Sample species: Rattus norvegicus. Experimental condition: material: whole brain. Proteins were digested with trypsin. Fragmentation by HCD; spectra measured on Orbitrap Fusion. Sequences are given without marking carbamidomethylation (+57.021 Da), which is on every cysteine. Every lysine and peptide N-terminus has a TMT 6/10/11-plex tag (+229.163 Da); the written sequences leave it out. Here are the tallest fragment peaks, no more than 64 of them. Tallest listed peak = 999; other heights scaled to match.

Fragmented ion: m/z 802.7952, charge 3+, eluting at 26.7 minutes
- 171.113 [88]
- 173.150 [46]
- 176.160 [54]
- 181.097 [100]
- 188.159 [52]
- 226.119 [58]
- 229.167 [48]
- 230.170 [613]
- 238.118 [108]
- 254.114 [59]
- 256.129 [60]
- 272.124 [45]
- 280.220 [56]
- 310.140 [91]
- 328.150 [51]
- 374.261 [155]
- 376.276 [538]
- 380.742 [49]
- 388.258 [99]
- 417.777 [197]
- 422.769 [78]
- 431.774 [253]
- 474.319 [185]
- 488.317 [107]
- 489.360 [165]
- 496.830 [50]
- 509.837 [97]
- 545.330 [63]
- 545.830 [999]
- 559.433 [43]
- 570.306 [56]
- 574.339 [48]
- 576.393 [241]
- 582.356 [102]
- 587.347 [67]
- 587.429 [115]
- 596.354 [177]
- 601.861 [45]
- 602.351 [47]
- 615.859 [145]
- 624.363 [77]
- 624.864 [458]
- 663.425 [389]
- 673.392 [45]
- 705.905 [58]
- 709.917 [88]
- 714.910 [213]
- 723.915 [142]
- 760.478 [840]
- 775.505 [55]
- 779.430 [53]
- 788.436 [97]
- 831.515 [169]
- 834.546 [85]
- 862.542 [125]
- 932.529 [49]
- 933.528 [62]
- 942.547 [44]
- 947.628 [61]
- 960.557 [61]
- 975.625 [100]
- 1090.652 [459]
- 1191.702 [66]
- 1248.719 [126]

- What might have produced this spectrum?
  - KSTSIDTGPTEAPSSLK | 99%

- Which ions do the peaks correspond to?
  {"b6++": 545.830, "y5+": 760.478, "intact tag": 230.170, "y1+": 376.276, "b6+": 1090.652, "b8++": 624.864, "y4+": 663.425, "b4++": 431.774, "y3+": 576.393, "b10-H2O++": 714.910, "b7++": 596.354, "y6+": 831.515, "y2+": 489.360, "b8-H2O++": 615.859, "b10++": 723.915, "b8+": 1248.719, "b4+": 862.542, "b1+": 587.429, "internal TGP-H2O": 238.118, "b5++": 488.317, "b5+": 975.625, "b3++": 388.258, "b11++": 788.436, "internal PTE-H2O": 310.140, "a4+": 834.546, "b4-H2O++": 422.769, "b7-H2O++": 587.347, "b7+": 1191.702, "y7+": 960.557, "a5+": 947.628, "internal TGP": 256.129, "internal PSS-H2O": 254.114, "b3+": 775.505, "b11-H2O++": 779.430, "internal PTE": 328.150, "y5++": 380.742, "b9++": 673.392, "internal PSS": 272.124, "y7-H2O+": 942.547, "a1+": 559.433}

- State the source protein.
  Intersectin-1 (Itsn1, Q9WVE9), residues 967 to 983.

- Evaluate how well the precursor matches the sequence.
  Taking 802.7947 as the calculated m/z, the error equals +0.7 ppm.

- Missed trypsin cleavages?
  Missed cleavage count: 1; located after K1.

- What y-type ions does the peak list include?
  y1, y2, y3, y4, y5, y6 and y7.